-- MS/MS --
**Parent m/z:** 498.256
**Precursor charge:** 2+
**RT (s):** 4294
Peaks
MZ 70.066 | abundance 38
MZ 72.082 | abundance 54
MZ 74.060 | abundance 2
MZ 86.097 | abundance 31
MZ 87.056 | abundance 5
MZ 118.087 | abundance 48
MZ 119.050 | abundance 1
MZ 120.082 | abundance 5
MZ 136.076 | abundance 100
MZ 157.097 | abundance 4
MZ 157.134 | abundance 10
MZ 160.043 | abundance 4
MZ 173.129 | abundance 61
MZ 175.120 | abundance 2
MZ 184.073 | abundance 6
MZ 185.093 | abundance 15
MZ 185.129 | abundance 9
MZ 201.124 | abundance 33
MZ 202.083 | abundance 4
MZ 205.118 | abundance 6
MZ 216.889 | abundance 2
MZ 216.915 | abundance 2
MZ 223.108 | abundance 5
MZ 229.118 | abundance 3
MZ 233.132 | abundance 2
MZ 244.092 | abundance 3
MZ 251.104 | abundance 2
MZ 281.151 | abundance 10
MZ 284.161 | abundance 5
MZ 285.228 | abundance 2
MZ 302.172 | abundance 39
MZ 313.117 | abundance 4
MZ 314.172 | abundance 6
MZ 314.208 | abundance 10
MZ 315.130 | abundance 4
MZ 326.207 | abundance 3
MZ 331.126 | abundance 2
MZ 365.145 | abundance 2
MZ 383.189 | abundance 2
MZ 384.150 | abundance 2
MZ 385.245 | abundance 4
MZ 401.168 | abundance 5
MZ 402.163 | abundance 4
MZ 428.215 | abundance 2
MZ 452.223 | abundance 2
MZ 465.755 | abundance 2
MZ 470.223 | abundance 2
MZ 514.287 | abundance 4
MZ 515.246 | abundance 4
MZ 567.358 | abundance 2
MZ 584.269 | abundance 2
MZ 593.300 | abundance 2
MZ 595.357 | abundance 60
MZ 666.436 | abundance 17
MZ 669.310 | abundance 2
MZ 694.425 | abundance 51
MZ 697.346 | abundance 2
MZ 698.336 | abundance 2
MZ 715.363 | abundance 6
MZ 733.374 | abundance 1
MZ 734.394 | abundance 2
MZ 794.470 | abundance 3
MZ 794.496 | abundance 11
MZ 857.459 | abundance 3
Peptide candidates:
  SLLAENSYV 0.98
Modifications: none; Calculated monoisotopic mass: 994.4971 Da; Share of listed intensity explained: 58%; Bonds covered: 6 of 8; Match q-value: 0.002; Protein match: AP-3 complex subunit delta-1 (AP3D1, O14617); Protein positions: 923-931; Measured neutral mass: 994.497 Da; Residues whose order the peaks leave open: S1-L2, N6-S7
Annotation:
  118.087 y1
  281.151 y2
  201.124 b2
  314.208 b3
  385.245 b4
  514.287 b5
  715.363 b7
  697.346 b7-H2O
  698.336 b7-NH3
  173.129 a2
  157.134 internal LA-CO
  184.073 internal NS-H2O
  185.129 internal LA
  202.083 internal NS
  223.108 internal SY-CO
  244.092 internal EN
  251.104 internal SY
  313.117 internal ENS-H2O
  314.172 internal LAE
  315.130 internal AEN
  331.126 internal ENS
  365.145 internal NSY
  402.163 internal AENS
  428.215 internal LAEN
  72.082 immonium V
  86.097 immonium L/I
  87.056 immonium N
  136.076 immonium Y

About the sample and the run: The biological source of the sample is Homo sapiens. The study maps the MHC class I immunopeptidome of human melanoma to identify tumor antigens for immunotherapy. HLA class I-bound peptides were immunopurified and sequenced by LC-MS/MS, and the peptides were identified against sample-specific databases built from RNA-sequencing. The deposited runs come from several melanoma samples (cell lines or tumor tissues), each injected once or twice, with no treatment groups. Sample conditions: extract: MHC class I immunoprecipitated peptides. No protease digestion was performed before the peptides were measured. Instrument | orbitrap.